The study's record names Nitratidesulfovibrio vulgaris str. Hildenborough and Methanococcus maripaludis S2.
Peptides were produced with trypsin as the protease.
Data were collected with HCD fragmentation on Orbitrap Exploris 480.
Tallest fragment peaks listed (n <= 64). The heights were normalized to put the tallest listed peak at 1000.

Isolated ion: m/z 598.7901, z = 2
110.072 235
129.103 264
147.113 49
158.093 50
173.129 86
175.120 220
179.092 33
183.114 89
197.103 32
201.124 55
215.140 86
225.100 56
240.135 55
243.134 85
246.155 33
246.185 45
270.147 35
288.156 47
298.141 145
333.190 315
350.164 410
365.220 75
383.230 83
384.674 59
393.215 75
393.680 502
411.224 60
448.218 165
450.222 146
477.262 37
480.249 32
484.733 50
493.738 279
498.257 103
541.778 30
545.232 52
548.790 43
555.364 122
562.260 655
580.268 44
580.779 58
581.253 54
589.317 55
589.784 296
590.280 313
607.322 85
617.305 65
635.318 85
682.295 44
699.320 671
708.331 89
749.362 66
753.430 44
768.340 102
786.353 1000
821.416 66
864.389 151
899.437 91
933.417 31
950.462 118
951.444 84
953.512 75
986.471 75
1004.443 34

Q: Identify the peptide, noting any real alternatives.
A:
- [Gln->pyro-Glu]-QVSLSHNDSAR - confident

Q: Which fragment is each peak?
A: imm(H) at 110.07, y_1-NH3 at 158.09, internal SL-CO at 173.13, y_1 at 175.12, a_2 at 183.11, internal SH-CO at 197.10, internal SL at 201.12, internal SH at 225.10, y_2 at 246.16, a_3 at 270.15, internal SLS at 288.16, b_3 at 298.14, y_3 at 333.19, y_6++ at 350.16, a_4 at 383.23, y_7-H2O++ at 384.67, b_4-H2O at 393.22, y_7++ at 393.68, b_4 at 411.22, y_4 at 448.22, y_8++ at 450.22, b_5-H2O at 480.25, y_9-H2O++ at 484.73, y_9++ at 493.74, b_5 at 498.26, y_5-NH3 at 545.23, y_5 at 562.26, precursor-H2O++ at 589.78, precursor-NH3++ at 590.28, a_6 at 607.32, b_6-H2O at 617.31, b_6 at 635.32, y_6-NH3 at 682.30, y_6 at 699.32, b_7 at 749.36, y_7-H2O at 768.34, y_7 at 786.35, b_8 at 864.39, y_8 at 899.44, b_9-H2O at 933.42, y_9 at 986.47, b_10-H2O at 1004.44

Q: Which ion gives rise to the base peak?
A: The peak at m/z 786.353 comes from y_7, that is, the last 7 residues (SHNDSAR), charge 1+.